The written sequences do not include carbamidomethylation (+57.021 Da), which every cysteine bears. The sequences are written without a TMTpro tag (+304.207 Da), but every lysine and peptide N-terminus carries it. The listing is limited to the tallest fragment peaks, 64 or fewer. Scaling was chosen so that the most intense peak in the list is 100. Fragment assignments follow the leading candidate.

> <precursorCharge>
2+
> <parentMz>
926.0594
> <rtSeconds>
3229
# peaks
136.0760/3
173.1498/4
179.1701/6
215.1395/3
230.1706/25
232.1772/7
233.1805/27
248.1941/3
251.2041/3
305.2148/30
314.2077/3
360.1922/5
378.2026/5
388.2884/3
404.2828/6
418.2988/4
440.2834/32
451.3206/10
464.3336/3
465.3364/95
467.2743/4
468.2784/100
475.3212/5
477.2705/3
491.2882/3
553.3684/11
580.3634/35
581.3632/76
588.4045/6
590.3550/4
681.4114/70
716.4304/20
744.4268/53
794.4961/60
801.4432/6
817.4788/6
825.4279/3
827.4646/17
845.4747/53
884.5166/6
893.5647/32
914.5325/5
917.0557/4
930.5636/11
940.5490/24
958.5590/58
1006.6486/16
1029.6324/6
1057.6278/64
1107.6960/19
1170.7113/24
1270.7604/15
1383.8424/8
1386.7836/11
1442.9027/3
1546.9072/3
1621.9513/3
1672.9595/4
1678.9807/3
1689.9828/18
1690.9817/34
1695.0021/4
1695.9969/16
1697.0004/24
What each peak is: none made
Proposed peptides: unidentified
Precursor neutral mass: 1850.104 Da

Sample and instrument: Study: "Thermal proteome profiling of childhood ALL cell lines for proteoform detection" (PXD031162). Organism of origin: Homo sapiens. Cells heated 3 min at 8 temperatures (41–63 °C), freeze-thaw lysis, soluble fraction digested with Lys-C/trypsin, TMTpro 16-plex labeled (two cell lines per set), HiRIEF fractionation (pI 3-10), nanoLC C18 on Q Exactive HF, DDA top5 HCD. Sample conditions: material: cells; health: childhood B cell precursor acute lymphoblastic leukemia; extract: soluble protein after heat treatment; fraction: 56. Digested with trypsin. Setup: Q Exactive HF, HCD.